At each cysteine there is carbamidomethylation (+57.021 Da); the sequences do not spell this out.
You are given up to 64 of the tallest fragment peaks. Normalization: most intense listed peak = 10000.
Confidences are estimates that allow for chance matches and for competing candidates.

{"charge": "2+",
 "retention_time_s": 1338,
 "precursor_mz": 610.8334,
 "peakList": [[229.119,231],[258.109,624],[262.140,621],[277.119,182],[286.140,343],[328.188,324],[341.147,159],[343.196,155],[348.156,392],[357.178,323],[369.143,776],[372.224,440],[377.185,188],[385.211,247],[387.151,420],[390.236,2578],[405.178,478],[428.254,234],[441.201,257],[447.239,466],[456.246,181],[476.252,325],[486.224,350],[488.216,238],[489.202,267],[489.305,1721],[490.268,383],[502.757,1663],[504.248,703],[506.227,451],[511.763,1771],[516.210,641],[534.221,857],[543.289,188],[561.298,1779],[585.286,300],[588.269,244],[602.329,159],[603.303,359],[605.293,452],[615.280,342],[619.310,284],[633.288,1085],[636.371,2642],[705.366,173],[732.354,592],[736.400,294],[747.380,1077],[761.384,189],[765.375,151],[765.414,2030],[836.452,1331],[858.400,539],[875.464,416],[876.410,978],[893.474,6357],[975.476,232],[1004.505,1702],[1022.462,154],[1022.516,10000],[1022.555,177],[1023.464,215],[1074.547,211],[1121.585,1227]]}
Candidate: VVEGAEFVKDK (prob. 99%)
Modified residues: none
Elemental formula: C55H89N13O18
Calculated monoisotopic mass: 1219.6449 Da
Precursor mass error: +6.1 ppm
Order not shown by the fragments: none
Ions assigned: y9 at 1022.52; y8 at 893.47; y5 at 636.37; y3 at 390.24; y6 at 765.41; y10++ at 561.30; y9++ at 511.76; y4 at 489.31; y9-H2O at 1004.51; y9-H2O++ at 502.76; y7 at 836.45; y10 at 1121.59; int. EGA at 258.11; y2 at 262.14; b7 at 732.35; int. GAEF at 405.18; y8++ at 447.24; y3-H2O at 372.22; int. EGAE at 387.15; y8-H2O at 875.46; int. AEF at 348.16; int. FVKD at 490.27; int. VEG at 286.14; b3 at 328.19; int. VEGA at 357.18; b6 at 585.29; b4 at 385.21; a5 at 428.25; int. VE at 229.12; b10 at 1074.55; int. EF at 277.12; b5 at 456.25; int. VKD at 343.20

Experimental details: Biological source: Adineta vaga. Sample details: material: whole animal soluble protein extract. The digest was prepared with trypsin. The instrument was timsTOF Pro.